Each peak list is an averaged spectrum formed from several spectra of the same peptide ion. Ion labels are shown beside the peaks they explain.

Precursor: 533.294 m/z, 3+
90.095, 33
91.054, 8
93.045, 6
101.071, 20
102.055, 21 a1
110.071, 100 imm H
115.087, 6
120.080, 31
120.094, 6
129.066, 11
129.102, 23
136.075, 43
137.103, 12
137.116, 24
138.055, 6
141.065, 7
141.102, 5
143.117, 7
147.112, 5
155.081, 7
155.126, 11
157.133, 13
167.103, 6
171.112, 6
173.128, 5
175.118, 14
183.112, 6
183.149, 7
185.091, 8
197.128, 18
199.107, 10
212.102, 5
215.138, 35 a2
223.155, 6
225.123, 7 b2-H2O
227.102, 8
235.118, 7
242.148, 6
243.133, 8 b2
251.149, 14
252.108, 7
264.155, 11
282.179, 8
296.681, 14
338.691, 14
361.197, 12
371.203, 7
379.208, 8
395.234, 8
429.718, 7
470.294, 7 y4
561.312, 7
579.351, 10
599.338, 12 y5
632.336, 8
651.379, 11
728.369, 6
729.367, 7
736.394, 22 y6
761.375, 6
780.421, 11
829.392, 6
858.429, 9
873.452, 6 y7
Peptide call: ELLAALNHHETALR[Label:13C(6)15N(4)] 90%
Mods: a heavy SILAC label on R14
Share of listed intensity explained: 27%
Cleavages seen: 5 of 13
Source protein: Porphobilinogen deaminase (hemC, P06983)
Residues: 214-227
Residues whose order the peaks leave open: E1-L2, L3-N7, T11-R14

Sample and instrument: The material is from Escherichia coli. Fragment ions were generated by HCD.